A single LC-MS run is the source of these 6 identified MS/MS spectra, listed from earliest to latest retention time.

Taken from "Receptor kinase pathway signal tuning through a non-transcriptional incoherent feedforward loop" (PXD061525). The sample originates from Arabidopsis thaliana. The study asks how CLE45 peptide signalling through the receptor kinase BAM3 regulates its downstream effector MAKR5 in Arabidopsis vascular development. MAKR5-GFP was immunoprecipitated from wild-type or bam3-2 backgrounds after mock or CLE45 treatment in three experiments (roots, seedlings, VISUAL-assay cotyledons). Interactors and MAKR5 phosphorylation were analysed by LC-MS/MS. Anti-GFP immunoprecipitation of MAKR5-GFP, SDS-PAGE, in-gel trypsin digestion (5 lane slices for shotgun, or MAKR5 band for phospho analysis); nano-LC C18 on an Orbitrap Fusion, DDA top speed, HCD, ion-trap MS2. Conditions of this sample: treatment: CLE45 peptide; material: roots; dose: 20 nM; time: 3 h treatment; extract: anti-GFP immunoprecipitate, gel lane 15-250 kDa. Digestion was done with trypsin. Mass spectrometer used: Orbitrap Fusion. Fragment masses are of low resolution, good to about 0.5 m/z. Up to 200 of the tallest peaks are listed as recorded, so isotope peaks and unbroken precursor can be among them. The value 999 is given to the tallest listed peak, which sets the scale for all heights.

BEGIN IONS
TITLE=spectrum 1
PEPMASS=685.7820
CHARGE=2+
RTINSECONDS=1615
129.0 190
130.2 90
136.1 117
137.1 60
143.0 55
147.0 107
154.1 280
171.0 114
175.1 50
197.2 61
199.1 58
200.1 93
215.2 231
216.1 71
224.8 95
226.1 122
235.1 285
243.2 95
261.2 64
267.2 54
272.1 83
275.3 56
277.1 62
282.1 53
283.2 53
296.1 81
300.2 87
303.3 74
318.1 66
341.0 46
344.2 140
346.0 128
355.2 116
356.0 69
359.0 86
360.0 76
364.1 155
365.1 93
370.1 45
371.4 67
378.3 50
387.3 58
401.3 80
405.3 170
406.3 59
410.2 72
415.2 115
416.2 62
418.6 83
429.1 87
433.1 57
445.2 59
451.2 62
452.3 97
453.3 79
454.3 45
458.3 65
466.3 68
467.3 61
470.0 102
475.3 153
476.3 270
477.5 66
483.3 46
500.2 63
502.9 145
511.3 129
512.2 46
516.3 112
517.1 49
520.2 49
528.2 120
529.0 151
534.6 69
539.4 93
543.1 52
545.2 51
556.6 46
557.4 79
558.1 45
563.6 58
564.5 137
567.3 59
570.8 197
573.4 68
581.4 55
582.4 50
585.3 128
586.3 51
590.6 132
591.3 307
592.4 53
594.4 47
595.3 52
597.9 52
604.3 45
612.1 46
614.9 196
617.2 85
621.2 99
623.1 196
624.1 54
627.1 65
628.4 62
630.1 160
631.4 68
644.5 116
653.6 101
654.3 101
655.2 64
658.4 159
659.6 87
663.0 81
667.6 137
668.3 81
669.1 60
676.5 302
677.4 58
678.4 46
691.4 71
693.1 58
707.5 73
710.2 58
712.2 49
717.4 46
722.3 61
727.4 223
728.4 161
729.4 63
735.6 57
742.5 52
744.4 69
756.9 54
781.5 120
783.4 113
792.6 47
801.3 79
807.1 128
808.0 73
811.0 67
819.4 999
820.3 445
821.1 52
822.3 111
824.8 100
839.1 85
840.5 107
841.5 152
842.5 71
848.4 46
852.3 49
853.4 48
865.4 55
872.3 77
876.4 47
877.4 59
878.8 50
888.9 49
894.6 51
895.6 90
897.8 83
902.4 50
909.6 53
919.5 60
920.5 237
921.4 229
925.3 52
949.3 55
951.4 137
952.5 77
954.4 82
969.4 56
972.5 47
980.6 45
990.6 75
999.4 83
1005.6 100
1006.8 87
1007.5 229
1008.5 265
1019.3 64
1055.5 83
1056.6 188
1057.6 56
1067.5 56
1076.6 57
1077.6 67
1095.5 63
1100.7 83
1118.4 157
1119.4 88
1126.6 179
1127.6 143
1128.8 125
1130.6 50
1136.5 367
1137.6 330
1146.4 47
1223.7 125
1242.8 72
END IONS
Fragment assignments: b2 (235.1), y2-H2O (243.2), y2 (261.2), y6++ (296.1), y3-H2O (300.2), y3 (318.1), b3-H2O (346.0), b3 (364.1), y4-H2O (387.3), y4 (405.3), y4 M+1 (406.3), b4-H2O (433.1), b4 (451.2), y5-H2O (458.3), y5 (476.3), y6 (591.3), y6 M+1 (592.4), precursor-H2O++ (676.5), y7 (722.3), y8 (819.4), y8 M+1 (820.3), y9-H2O (902.4), y9 (920.5), y10 (1007.5), y11 (1136.5), y11 M+1 (1137.6)
Assignment: SM(+15.99)ESTPMDASGNK
How sure: 99%
Close rivals: -
PTMs: oxidation on M2
Theoretical neutral mass: 1369.5490 Da
Matched intensity: 25%

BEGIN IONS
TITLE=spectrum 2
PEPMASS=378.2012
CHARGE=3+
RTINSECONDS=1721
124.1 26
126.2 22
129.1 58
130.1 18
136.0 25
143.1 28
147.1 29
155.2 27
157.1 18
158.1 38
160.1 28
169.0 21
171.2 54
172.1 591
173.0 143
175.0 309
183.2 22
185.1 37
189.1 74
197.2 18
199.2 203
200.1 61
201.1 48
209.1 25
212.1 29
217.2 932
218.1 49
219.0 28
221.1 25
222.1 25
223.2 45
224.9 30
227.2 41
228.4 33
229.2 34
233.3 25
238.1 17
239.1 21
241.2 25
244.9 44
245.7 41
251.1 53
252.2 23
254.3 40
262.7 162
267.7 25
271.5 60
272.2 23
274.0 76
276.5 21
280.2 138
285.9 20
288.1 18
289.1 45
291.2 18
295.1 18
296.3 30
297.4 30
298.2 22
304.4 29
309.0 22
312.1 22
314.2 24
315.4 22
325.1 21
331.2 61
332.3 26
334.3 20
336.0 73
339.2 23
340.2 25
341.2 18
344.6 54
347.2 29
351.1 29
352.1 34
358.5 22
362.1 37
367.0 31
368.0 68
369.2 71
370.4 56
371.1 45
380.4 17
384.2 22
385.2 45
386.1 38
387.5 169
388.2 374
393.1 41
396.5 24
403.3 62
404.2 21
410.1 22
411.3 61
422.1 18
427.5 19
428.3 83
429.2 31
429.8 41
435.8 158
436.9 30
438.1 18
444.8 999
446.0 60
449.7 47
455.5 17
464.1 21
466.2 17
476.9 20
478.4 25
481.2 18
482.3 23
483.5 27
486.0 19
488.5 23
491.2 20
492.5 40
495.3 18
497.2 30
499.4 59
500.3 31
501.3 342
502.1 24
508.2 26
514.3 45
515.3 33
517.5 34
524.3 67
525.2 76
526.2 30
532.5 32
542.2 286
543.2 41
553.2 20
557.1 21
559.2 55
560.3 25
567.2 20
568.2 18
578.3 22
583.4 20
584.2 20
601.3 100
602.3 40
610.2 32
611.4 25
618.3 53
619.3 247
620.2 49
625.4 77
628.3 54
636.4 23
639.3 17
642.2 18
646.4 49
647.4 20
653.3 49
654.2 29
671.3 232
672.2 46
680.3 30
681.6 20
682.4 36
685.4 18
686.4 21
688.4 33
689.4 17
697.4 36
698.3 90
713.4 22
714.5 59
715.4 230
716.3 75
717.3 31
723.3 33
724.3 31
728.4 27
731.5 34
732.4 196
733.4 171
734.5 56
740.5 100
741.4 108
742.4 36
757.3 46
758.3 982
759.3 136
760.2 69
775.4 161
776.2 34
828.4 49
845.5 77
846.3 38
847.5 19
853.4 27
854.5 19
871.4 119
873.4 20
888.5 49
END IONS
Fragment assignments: y1 (175.0), a2 (217.2), y4++ (280.2), y6++ (388.2), y7++ or y3 (444.8), y8++ (501.3), y6 (775.4), y6 M+1 (776.2)
Assignment: MIISENNRR
How sure: 99%
Close rivals: -
PTMs: none
Theoretical neutral mass: 1131.5819 Da
Matched intensity: 24%

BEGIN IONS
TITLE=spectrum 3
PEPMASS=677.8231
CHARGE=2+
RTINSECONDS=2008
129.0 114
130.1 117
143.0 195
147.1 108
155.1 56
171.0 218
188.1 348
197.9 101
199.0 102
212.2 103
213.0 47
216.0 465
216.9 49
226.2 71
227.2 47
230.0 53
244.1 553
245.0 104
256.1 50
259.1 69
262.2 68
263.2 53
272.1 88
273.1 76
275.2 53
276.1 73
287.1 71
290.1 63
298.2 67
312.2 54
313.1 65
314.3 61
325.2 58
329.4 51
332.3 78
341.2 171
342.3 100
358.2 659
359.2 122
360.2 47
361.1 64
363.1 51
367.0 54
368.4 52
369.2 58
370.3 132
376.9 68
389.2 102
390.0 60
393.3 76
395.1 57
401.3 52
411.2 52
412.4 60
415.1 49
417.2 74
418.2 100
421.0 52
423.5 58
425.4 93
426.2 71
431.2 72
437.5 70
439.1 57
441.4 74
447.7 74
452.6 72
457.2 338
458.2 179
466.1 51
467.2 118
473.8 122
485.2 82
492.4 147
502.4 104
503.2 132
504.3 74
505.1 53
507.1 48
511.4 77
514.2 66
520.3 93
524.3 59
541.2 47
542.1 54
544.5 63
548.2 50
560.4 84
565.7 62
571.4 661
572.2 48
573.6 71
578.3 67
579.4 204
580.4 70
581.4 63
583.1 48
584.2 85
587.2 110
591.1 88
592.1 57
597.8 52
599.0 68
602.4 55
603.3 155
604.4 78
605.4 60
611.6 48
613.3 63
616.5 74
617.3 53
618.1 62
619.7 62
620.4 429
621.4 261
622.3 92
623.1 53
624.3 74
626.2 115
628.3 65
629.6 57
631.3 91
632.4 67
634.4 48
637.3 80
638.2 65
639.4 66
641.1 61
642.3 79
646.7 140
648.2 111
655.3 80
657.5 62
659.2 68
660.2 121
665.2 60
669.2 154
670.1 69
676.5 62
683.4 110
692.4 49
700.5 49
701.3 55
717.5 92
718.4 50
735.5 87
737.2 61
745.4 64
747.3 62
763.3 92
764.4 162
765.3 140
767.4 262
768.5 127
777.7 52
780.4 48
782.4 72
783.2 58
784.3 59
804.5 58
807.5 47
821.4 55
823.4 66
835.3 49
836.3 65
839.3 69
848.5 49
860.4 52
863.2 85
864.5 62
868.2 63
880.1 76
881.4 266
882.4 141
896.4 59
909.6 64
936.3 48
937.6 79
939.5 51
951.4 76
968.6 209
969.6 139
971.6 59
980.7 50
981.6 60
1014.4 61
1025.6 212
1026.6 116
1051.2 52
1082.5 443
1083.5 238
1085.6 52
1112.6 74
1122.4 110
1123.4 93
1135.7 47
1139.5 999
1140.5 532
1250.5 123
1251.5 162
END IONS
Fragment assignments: y1-NH3 (130.1), y1 (147.1), a2 (188.1), b2-NH3 (199.0), b2 (216.0), y2 (244.1), b3-NH3 (256.1), b4-NH3 (313.1), y3-NH3 (341.2), y3 (358.2), b5-H2O (369.2), y4 (457.2), y5-NH3 (603.3), y5-NH3 M+1 (604.4), y5 (620.4), y6 (767.4), y6 M+1 (768.5), y7 (881.4), y7 M+1 (882.4), y8-NH3 (951.4), y8 (968.6), y8 M+1 (969.6), y9 (1025.6), y9 M+1 (1026.6), y10 (1082.5), y10 M+1 (1083.5), y11 (1139.5), y11 M+1 (1140.5)
Assignment: NTGGGSNFYVNPK
How sure: 99%
Close rivals: -
PTMs: none
Theoretical neutral mass: 1353.6313 Da
Matched intensity: 35%

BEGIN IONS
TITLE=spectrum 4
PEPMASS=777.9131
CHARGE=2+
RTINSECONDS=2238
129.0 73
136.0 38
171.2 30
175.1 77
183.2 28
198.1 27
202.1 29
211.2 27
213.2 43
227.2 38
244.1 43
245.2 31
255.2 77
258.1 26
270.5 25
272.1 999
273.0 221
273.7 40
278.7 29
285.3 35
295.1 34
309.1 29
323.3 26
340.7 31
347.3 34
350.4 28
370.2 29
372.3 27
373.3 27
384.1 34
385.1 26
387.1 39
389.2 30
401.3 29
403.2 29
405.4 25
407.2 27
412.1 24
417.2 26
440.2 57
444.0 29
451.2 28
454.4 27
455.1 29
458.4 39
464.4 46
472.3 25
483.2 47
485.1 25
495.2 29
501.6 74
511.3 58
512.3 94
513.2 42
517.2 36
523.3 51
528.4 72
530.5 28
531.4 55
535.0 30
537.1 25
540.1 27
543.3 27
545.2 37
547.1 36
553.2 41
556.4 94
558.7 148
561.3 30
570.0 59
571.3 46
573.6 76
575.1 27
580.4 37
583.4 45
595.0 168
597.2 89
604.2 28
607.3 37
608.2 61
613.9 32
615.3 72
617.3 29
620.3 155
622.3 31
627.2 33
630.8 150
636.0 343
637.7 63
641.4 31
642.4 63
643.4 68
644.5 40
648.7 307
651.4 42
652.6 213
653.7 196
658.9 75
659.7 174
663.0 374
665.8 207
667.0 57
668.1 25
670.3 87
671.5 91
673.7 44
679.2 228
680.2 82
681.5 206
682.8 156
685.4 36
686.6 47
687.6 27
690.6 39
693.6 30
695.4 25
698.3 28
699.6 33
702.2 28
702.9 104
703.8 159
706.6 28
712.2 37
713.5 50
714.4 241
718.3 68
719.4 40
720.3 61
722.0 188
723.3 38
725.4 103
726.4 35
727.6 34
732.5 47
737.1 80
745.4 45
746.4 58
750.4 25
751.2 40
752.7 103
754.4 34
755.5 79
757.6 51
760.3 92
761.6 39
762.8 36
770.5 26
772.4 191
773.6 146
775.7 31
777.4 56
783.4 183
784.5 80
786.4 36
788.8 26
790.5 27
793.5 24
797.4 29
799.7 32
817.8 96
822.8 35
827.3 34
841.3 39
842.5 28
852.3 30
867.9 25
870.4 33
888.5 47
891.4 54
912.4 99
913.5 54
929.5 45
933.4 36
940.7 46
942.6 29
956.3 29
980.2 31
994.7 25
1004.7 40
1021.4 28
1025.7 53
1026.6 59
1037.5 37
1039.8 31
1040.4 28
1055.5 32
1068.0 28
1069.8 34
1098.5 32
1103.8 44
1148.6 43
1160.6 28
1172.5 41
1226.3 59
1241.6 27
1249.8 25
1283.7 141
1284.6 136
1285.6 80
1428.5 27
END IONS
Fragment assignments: y1 (175.1), b2-H2O (198.1), y2 (272.1), y3 (387.1), b5-H2O (512.3), y12++ (670.3), b7-H2O (754.4), b7 (772.4), y7 (783.4), y7 M+1 (784.5), y8 (912.4), y8 M+1 (913.5), b10-H2O (1037.5), b10 (1055.5), b12 (1283.7), b12 M+1 (1284.6)
Assignment: KSNAELEPSVLDPR
How sure: 99%
Close rivals: -
PTMs: none
Theoretical neutral mass: 1553.8049 Da
Matched intensity: 18%

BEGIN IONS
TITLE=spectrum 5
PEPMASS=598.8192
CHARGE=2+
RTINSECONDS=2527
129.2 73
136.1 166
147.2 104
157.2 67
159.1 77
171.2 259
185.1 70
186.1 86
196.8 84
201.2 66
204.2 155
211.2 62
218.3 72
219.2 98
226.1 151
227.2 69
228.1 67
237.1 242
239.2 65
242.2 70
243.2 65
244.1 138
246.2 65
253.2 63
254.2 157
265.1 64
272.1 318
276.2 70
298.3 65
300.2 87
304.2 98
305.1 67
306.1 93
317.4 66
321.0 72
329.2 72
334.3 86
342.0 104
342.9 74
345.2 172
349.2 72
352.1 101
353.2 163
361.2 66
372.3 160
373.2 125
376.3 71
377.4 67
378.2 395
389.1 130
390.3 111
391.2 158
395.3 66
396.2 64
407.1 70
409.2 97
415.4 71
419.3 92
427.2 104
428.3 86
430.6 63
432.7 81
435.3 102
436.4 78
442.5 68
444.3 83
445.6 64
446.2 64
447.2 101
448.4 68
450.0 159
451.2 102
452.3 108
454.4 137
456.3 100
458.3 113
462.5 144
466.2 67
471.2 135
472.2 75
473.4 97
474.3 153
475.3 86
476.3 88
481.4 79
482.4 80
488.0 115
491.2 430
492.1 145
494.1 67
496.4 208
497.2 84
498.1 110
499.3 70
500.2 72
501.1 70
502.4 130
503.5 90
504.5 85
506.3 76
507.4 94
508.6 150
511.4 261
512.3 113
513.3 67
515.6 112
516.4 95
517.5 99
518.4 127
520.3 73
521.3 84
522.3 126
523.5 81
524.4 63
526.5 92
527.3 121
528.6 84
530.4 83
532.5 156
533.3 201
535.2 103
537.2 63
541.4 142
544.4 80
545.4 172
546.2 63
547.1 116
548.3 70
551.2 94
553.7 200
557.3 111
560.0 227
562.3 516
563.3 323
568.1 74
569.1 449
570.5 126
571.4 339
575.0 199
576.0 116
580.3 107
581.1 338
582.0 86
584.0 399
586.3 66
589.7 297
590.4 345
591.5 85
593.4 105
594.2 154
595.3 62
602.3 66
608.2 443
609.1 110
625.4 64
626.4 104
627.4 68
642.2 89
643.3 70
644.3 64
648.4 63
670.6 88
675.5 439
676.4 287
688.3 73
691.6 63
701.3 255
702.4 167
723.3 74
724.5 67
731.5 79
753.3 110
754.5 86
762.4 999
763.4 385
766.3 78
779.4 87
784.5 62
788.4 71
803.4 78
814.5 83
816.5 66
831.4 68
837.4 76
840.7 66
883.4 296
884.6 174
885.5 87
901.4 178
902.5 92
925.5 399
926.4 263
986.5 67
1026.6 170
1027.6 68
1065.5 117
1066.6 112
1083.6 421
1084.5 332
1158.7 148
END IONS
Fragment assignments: imm. Y (136.1), y1 (147.2), b2 (171.2), y2 (218.3), a3 (244.1), b3-H2O (254.2), b3 (272.1), y3-NH3 (361.2), y3 (378.2), a4 (407.1), b4 (435.3), y4 (491.2), y4 M+1 (492.1), b5 (522.3), y5 (562.3), y6 (675.5), b7-H2O (688.3), y7 (762.4), y7 M+1 (763.4), y8 (925.5), y8 M+1 (926.4), y9 (1026.6), y9 M+1 (1027.6), y10-H2O (1065.5), y10 (1083.6), y10 M+1 (1084.5)
Assignment: IGTYSLALC(+57.02)AK
How sure: 99%
Close rivals: -
PTMs: carbamidomethylation on C9
Theoretical neutral mass: 1195.6271 Da
Matched intensity: 25%

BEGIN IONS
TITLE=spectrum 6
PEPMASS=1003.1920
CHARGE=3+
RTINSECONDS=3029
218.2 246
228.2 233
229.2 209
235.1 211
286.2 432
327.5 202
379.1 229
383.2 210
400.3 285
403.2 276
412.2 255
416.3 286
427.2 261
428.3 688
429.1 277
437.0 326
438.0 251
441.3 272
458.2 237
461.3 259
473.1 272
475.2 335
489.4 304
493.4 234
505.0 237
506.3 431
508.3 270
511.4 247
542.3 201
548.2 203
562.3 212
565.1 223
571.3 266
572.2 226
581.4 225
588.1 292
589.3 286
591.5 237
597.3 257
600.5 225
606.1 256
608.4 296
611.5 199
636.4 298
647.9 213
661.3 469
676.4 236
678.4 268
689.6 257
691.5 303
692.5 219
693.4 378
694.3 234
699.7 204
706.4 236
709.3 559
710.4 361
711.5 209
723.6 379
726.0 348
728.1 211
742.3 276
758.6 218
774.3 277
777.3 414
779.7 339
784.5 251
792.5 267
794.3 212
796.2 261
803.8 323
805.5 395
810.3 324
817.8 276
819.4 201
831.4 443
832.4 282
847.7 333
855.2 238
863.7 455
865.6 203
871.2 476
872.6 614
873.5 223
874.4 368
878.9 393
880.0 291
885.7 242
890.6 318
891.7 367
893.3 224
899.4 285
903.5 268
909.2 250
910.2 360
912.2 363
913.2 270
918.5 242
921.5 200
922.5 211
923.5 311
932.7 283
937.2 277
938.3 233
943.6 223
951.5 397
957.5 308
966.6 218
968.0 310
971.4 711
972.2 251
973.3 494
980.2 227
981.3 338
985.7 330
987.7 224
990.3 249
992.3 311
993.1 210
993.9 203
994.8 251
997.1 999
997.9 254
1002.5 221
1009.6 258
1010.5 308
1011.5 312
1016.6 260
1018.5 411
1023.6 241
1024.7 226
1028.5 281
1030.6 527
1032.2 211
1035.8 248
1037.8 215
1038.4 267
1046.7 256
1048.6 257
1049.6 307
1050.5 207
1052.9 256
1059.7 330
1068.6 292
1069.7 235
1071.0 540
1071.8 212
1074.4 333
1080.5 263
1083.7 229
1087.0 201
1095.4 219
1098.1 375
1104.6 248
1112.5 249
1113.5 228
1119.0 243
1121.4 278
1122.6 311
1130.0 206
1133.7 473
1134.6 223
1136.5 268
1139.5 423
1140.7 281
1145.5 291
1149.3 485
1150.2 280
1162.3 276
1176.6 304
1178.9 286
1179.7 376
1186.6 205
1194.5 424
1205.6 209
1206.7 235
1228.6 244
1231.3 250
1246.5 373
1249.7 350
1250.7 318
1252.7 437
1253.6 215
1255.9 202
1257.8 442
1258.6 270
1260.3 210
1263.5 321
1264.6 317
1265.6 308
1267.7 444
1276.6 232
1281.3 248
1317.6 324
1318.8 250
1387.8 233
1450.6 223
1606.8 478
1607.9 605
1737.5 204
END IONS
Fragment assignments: y4 (508.3), b13++ (597.3), y16++ (803.8), y17++ (872.6), b19++ or y27+++ (878.9), y19++ (943.6), b11 (1009.6), y21++ (1035.8), b23++ (1049.6), y10 (1068.6), y10 M+1 (1069.7), y22++ (1071.0), b12-H2O (1104.6), b12 (1122.6), b25++ (1136.5), y11 (1139.5), y11 M+1 (1140.7), y24++ (1149.3), y25++ (1205.6), y12 (1252.7), y12 M+1 (1253.6), y27++ (1317.6), y16 (1606.8)
Assignment: TNTGHSLGVAALAAHPSGIIAASSSIDSFVR
How sure: 90%
Close rivals: -
PTMs: none
Theoretical neutral mass: 3006.5523 Da
Matched intensity: 13%